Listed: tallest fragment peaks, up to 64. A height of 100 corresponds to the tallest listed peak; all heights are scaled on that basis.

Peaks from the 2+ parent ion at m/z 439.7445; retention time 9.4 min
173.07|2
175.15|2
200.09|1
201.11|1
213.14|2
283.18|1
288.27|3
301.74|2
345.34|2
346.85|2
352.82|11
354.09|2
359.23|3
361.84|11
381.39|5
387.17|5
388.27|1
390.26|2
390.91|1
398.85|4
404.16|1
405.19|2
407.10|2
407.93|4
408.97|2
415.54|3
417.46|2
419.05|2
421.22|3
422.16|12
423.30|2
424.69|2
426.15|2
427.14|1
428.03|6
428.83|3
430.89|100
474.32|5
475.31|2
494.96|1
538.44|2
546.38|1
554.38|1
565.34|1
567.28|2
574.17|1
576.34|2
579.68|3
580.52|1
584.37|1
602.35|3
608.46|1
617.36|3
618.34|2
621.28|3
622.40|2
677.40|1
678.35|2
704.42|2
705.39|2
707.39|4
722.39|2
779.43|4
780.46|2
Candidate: LM(+15.99)DIKSR
Certainty: moderate, 80%
Other possibilities: other, very low, 20%
Observed mass: 877.474 Da
Marked peaks:
y1 175.15
y3 390.26
b5 617.36
b6 704.42
b6 2+ 352.82
precursor-H2O 2+ 430.89

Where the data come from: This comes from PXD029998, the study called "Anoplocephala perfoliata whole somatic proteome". The origin of the sample is Anoplocephala perfoliata. Sample details: material: whole adult worms, somatic protein; extract: soluble cytosolic protein (100,000 g supernatant). Peptides were generated by digestion with trypsin. The instrument used was Orbitrap Fusion. Fragment tolerance: 0.5 m/z.